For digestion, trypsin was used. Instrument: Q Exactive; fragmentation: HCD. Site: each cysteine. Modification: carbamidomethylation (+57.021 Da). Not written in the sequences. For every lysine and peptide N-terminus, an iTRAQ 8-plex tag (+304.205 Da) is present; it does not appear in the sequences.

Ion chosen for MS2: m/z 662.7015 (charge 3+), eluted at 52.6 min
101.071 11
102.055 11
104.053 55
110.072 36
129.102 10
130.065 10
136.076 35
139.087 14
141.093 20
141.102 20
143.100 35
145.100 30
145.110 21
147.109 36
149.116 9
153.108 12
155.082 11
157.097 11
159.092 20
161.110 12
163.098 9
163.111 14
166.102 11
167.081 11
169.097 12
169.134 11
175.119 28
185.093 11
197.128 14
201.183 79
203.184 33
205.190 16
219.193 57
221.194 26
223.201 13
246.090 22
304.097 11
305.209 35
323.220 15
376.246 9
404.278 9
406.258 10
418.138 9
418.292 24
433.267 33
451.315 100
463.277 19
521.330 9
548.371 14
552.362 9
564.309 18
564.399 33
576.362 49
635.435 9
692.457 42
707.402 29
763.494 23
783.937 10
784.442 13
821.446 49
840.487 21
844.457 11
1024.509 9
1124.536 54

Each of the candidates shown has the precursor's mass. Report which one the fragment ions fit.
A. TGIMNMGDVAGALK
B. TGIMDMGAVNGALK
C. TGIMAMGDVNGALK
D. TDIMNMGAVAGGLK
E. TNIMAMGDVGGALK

Option A, TGIMNMGDVAGALK. In terms of matched b and y ions, the counts are 11 for A, 8 for B, 8 for C, 3 for D and 5 for E.

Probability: 0.99
Annotated peaks: 104.053 -> M immonium, 304.097 -> internal MGD, 305.209 -> whole tag, 406.258 -> b1, 418.138 -> internal NMGD, 451.315 -> y1, 463.277 -> b2, 548.371 -> a3, 564.399 -> y2, 576.362 -> b3, 635.435 -> y3, 692.457 -> y4, 707.402 -> b4, 763.494 -> y5, 821.446 -> b5, 1124.536 -> b8